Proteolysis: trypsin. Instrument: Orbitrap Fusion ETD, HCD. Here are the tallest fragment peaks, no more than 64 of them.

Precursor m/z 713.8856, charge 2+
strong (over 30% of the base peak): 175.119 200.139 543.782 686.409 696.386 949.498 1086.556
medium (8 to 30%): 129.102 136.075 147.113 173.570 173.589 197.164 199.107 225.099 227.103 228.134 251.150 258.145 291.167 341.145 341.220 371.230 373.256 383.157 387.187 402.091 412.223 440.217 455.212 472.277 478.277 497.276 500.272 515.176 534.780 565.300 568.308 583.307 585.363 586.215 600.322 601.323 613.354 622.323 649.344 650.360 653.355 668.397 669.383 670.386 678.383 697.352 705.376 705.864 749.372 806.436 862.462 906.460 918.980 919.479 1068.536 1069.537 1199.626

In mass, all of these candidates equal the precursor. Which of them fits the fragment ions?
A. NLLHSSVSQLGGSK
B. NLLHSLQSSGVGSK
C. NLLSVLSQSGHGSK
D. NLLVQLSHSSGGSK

It's B: NLLHSLQSSGVGSK. Matching the b and y ions to the spectrum gives 12 for A, 15 for B, 9 for C and 8 for D.

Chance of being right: 0.99
Fragment ions: y1-H2O = 129.10 | y1 = 147.11 | a2 = 200.14 | b2 = 228.13 | y3 = 291.17 | b3 = 341.22 | b4 = 478.28 | y11-H2O^2+ = 534.78 | y11^2+ = 543.78 | b5 = 565.30 | y12^2+ = 600.32 | b6 = 678.38 | precursor-NH3^2+ = 705.38 | y8 = 749.37 | b7 = 806.44 | y9 = 862.46 | y10 = 949.50 | y11-H2O = 1068.54 | y11-NH3 = 1069.54 | y11 = 1086.56 | y12 = 1199.63